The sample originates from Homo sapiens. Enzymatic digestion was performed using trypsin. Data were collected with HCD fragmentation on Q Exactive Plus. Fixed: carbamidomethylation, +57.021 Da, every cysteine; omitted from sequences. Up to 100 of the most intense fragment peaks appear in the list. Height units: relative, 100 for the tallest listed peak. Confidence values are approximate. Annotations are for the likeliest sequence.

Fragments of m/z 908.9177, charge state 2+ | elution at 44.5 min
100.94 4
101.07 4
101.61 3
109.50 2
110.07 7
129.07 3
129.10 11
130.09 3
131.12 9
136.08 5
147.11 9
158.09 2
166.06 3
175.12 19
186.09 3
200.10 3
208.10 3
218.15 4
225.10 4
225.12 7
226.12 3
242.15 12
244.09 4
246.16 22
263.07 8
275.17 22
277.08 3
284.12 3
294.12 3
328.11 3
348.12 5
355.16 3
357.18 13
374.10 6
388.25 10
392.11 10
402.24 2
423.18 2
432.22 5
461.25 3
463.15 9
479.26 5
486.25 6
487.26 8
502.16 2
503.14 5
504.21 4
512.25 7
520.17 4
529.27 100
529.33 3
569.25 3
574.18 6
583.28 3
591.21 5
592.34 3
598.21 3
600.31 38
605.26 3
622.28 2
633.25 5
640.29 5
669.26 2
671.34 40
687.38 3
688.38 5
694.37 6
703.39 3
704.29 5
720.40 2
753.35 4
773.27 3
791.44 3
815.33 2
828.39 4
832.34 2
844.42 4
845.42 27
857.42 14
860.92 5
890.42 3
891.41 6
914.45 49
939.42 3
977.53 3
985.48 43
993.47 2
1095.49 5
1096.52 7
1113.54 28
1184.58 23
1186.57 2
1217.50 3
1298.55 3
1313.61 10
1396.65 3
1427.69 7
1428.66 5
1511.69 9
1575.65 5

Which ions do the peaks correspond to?
175.12 y1 +R; 246.16 y2 +A; 432.22 y4 +GE; 529.27 y5 +P; 600.31 y6 +A; 671.34 y7 +A; 857.42 y8 +W; 914.45 y9 +G; 985.48 y10 +A; 1113.54 y11 +Q; 1184.58 y12 +A; 1313.61 y13 +E; 242.15 b2 +LQ; 357.18 b3 +D; 504.21 b4 +M[Oxidation]; 633.25 b5 +E; 704.29 b6 +A; 158.09 y1-NH3; 512.25 y5-NH3; 583.28 y6-NH3; 1096.52 y11-NH3; 1396.65 y14-CH4SO; 1511.69 y15-CH4SO; 225.12 b2-NH3; 640.29 b6-CH4SO; 815.33 b7-NH3; 605.26 a5; 129.07 internal AG; 200.10 internal AQ; 226.12 internal APG; 244.09 internal QD; 263.07 internal DM[Oxidation]; 277.08 internal M[Oxidation]E; 284.12 internal PGE; 348.12 internal M[Oxidation]EA; 355.16 internal APGE; 374.10 internal DM[Oxidation]E-H2O; 392.11 internal DM[Oxidation]E; 463.15 internal DM[Oxidation]EA; 520.17 internal QDM[Oxidation]E; 101.07 immonium Q

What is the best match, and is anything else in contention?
{"LQDM[Oxidation]EAQAGWAAPGEAR": 0.99}

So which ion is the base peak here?
The signal at m/z 529.27 corresponds to y5, namely the last 5 residues (PGEAR), charge 1+.

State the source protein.
Serine/threonine-protein kinase WNK2 (WNK2, Q9Y3S1), residues 2192 to 2208.

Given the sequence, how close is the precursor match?
Calculated m/z: 908.9178; error: -0.1 ppm.

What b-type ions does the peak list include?
b2, b3, b4, b5 and b6.